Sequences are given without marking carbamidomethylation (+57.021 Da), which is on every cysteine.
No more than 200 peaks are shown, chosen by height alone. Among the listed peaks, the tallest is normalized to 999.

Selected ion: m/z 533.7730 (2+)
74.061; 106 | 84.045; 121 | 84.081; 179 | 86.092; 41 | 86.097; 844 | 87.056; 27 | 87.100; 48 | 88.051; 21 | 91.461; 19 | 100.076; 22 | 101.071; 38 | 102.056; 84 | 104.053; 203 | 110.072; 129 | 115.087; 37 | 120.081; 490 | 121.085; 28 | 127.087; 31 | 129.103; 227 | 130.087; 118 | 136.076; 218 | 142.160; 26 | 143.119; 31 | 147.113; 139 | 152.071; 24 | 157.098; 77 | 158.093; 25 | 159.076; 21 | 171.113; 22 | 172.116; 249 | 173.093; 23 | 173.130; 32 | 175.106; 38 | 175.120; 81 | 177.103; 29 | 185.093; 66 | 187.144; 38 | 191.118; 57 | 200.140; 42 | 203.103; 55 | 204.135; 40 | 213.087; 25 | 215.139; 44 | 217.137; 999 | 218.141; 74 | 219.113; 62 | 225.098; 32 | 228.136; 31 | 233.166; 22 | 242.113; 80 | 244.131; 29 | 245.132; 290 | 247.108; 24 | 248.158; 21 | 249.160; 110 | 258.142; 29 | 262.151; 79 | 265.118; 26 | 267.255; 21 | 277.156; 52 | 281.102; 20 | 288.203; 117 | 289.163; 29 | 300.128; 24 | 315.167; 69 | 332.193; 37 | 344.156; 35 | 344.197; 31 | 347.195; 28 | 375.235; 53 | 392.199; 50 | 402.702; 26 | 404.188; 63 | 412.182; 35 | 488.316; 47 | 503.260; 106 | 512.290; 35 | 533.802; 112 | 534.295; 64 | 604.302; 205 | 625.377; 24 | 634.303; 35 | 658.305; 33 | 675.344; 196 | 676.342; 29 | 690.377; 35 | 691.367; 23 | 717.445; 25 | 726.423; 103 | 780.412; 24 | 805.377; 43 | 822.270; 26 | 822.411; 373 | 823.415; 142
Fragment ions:
- y1, 147.113
- y2, 204.135
- y3, 332.193
- y5, 503.260
- y6, 604.302
- y7, 675.344
- y8, 822.411
- b2, 245.132
- b3, 392.199
- y1-H2O, 129.103
- y1-NH3, 130.087
- y3-NH3, 315.167
- y8-NH3, 805.377
- y8-H2O^2, 402.702
- a2, 217.137
- internal TG, 159.076
- internal AT, 173.093
- internal FA-CO, 191.118
- internal FA, 219.113
- internal GNQ, 300.128
- internal ATGN, 344.156
- immonium T, 74.061
- immonium Q-NH3, 84.045
- immonium K-NH3, 84.081
- immonium L/I, 86.097
- immonium N, 87.056
- immonium Q, 101.071
- immonium M, 104.053
- immonium F, 120.081
- immonium L/I 13C, 87.100
- immonium F 13C, 121.085
- a2 13C, 218.141
- y7 13C, 676.342
- y8 13C, 823.415
Best match: MIFATGNQGK 99%
Mods: none
Formula: C46H75N13O14S
Theoretical neutral mass: 1065.5277 Da
Backbone bonds with an ion: 7 of 9
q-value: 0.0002
Observed mass: 1065.531 Da

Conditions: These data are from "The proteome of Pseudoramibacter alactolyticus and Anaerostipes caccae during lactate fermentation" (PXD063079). Species listed for the study: Anaerostipes caccae and Pseudoramibacter alactolyticus. Recorded for this sample: material: cells; time: mid-exponential phase. The protein sample was treated with trypsin for digestion. Run on Q Exactive, fragmented with HCD.